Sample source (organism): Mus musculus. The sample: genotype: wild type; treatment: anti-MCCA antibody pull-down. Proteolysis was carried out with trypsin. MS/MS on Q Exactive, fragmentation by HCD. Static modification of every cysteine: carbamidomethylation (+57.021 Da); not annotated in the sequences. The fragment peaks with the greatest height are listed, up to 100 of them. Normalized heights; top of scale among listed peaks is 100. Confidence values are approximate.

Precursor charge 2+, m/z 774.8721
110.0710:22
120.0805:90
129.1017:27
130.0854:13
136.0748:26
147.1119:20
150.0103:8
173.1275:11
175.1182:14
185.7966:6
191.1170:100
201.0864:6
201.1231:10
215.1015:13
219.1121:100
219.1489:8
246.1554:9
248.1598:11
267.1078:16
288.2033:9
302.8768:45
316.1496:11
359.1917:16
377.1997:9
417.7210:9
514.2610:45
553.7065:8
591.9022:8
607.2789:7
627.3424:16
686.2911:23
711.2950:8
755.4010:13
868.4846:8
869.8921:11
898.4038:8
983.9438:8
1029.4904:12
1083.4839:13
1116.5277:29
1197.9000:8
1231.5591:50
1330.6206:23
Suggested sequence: AFVDSCLQ[+0.9840]LHETK, 25%
Precursor neutral mass: 1547.730 Da
What each peak is:
147.1119 y_1
248.1598 y_2
377.1997 y_3
514.2610 y_4
627.3424 y_5
1029.4904 y_8
1116.5277 y_9
1231.5591 y_10
1330.6206 y_11
219.1121 b_2
129.1017 y_1-18
130.0854 y_1-17
359.1917 y_3-18
607.2789 y_10-18^2
191.1170 a_2
215.1015 int(VD)
267.1078 int(HE)
110.0710 imm(H)
120.0805 imm(F)